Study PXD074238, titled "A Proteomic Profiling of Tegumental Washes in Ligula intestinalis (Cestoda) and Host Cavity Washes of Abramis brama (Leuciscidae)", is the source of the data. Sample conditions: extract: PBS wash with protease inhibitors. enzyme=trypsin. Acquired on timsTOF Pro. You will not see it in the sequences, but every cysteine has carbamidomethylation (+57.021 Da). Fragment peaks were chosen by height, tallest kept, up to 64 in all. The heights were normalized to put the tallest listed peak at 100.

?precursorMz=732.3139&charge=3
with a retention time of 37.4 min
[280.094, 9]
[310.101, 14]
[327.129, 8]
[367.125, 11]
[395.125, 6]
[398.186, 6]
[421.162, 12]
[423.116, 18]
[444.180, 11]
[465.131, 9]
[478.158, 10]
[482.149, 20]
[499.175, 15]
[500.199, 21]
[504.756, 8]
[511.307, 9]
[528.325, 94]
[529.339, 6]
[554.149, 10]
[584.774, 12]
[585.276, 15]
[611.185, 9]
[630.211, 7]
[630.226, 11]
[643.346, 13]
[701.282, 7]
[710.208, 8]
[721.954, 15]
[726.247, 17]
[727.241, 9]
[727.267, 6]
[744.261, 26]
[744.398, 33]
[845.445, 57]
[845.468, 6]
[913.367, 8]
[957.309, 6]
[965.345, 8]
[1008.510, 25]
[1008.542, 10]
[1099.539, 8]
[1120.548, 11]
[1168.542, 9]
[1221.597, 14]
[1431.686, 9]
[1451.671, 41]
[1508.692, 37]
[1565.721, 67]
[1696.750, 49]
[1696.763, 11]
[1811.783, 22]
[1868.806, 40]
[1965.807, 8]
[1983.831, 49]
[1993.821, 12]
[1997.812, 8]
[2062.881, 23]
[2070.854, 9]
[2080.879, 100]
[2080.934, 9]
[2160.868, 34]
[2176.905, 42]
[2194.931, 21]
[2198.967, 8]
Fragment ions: 1565.721: y14 | 1696.763: y15 +M | 1811.783: y16 +D | 1868.806: y17 +G | 1983.831: y18 +D | 2080.879: y19 +P | 327.129: b3 +NPD | 499.175: b5 +GD | 630.211: b6 +M | 643.346: y7-NH3 | 1965.807: y18-H2O | 2062.881: y19-H2O | 310.101: b3-NH3 | 367.125: b4-NH3 | 482.149: b5-NH3 | 2194.931: precursor
Potential peptides: {"NPDGDMEGPWCYIKAASGNI": 0.75}
Precursor neutral mass: 2193.920 Da